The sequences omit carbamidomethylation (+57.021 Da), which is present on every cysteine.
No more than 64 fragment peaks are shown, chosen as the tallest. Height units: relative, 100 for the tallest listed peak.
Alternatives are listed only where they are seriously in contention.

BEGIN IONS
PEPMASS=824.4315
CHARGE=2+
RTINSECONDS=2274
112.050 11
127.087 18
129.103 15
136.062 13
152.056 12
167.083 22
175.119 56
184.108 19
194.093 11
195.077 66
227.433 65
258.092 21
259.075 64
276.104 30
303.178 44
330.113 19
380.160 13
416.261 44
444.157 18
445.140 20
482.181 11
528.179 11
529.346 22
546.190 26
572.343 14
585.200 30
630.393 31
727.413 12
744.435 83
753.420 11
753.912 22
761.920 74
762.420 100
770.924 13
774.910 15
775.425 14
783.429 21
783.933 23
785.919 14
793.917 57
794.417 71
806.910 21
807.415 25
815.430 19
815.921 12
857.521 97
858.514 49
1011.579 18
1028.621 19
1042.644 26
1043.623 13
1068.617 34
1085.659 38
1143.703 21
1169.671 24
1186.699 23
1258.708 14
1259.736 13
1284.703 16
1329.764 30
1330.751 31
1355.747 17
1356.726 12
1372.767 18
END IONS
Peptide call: QM(ox)ADTGK(carb)LNTLLQR, probability 90%
Modifications: oxidation on M2 and carbamylation on K7; Theoretical neutral mass: 1646.8410 Da; Precursor mass error: +4.5 ppm; Explained intensity: 44%; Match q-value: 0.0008; From protein: Heterogeneous nuclear ribonucleoprotein U (HNRNPU, Q00839); Residues: 545-558; Species: Homo sapiens; Measured neutral mass: 1646.848 Da; Residues the ladder does not order: Q1-M2, A3-D4
Assigned peaks: y1 +R 175.12 | y2 +Q 303.18 | y3 +L 416.26 | y4 +L 529.35 | y5 +T 630.39 | y6 +N 744.44 | y7 +L 857.52 | y8 +K(carb) 1028.62 | y9 +G 1085.66 | y10 +T 1186.70 | y12 +AD 1372.77 | b2 +QM(ox) 276.10 | y6-NH3 727.41 | y9-NH3 1068.62 | y10-NH3 1169.67 | y11-NH3 1284.70 | y12-NH3 1355.75 | b2-H2O 258.09 | b2-NH3 259.08 | b3-NH3 330.11 | b4-H2O 444.16 | b4-NH3 445.14 | b5-NH3 546.19 | prec-H2O++ 815.43 | prec-NH3++ 815.92

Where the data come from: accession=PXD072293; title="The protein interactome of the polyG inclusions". Species sampled: Homo sapiens. Experimental condition: strain: HEK293T; material: cells; genotype: nuclear polyG-EGFP overexpression; treatment: transfection with polyG-EGFP plasmid; time: 48 hours post transfection; extract: purified sarcosyl-insoluble inclusion fraction. Protease for the digest: trypsin. Spectra from timsTOF Pro, fragmentation method HCD.